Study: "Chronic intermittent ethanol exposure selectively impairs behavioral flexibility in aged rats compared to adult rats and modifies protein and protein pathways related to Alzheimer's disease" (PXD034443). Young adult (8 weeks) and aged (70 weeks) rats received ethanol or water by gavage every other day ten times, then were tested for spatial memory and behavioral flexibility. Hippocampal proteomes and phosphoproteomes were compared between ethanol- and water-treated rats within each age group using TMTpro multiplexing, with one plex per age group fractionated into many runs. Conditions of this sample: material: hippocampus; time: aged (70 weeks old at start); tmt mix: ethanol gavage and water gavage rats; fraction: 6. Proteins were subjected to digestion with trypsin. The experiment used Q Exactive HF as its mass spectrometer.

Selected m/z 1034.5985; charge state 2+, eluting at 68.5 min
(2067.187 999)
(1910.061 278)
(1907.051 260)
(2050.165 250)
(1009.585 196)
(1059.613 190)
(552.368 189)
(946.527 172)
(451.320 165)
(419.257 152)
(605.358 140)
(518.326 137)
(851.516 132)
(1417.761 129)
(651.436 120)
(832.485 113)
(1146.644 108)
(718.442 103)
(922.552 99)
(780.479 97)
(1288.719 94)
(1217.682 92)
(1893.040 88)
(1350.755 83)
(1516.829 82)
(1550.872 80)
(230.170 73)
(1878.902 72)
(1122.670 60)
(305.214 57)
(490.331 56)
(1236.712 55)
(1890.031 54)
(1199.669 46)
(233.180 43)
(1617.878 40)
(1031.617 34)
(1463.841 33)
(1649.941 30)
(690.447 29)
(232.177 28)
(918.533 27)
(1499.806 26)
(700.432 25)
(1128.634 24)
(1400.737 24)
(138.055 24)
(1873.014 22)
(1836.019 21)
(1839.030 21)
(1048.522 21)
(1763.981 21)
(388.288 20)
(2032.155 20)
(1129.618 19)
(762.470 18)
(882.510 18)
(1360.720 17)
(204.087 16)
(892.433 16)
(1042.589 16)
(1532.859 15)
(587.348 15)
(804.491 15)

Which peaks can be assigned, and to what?
  305.21 intact tag
  419.26 b_1
  451.32 y_1
  490.33 a_2
  518.33 b_2
  552.37 y_2
  587.35 b_3-H2O
  605.36 b_3
  651.44 y_3
  690.45 a_4
  700.43 b_4-H2O
  718.44 b_4
  762.47 y_4-H2O
  780.48 y_4
  804.49 a_5
  832.49 b_5
  851.52 y_5
  918.53 a_6
  922.55 y_6
  946.53 b_6
  1009.59 y_7
  1031.62 a_7
  1042.59 b_7-NH3
  1059.61 b_7
  1122.67 y_8
  1128.63 b_8-H2O
  1129.62 b_8-NH3
  1146.64 b_8
  1199.67 b_9-H2O
  1217.68 b_9
  1236.71 y_9
  1288.72 b_10
  1350.76 y_10
  1400.74 b_11-NH3
  1417.76 b_11
  1463.84 y_11
  1499.81 b_12-NH3
  1516.83 b_12
  1532.86 y_12-H2O
  1550.87 y_12
  1617.88 b_13
  1649.94 y_13

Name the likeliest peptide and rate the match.
[+304.2071]-NVSLNNLSAAEVTK[+304.2071] (very strong)

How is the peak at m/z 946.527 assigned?
What appears at m/z 946.527 is b_6, namely the first 6 residues (NVSLNN), charge 1+.

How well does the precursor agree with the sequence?
The error is +0.2 ppm relative to the theoretical m/z of 1034.5983.

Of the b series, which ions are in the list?
b1, b2, b3, b4, b5, b6, b7, b8, b9, b10, b11, b12 and b13.

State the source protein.
NADH dehydrogenase [ubiquinone] 1 alpha subcomplex subunit 2 (Ndufa2, D3ZS58), residues 75 to 88.